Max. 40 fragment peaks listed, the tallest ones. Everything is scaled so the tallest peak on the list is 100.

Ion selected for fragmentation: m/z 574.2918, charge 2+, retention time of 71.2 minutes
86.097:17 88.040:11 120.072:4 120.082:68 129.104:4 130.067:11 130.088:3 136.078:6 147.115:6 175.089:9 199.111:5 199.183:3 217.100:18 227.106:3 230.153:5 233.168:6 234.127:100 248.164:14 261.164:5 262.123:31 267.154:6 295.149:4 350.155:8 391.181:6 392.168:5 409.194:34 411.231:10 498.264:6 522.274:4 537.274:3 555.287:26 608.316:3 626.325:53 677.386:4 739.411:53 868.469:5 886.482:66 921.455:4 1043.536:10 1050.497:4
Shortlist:
1. NFFLAGSYTK 99%
Mods: none; Chemical formula: C55H78N12O15; Precursor mass error: -1.7 ppm; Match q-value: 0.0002
Assigned peaks: y(1) (147.115), y(2) (248.164), y(3) (411.231), y(4) (498.264), y(5) (555.287), y(6) (626.325), y(7) (739.411), y(8) (886.482), b(2) (262.123), b(3) (409.194), y(1)-H2O (129.104), y(1)-NH3 (130.088), y(2)-H2O (230.153), y(5)-H2O (537.274), y(6)-H2O (608.316), y(8)-H2O (868.469), b(3)-H2O (391.181), b(3)-NH3 (392.168), a(2) (234.127), internal FL-CO (233.168), internal FL (261.164), internal FF-CO (267.154), internal FF (295.149), immonium L/I (86.097), immonium F (120.082), immonium Y (136.078)

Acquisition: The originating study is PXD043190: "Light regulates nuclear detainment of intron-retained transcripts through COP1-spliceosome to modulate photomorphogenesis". Sample from Arabidopsis thaliana. The sample: genotype: DCS3 overexpression (HA tag); treatment: immunoprecipitation bait DCS3 (HA tag). The proteins underwent trypsin digestion. Instrument: Orbitrap Fusion (fragmentation by HCD).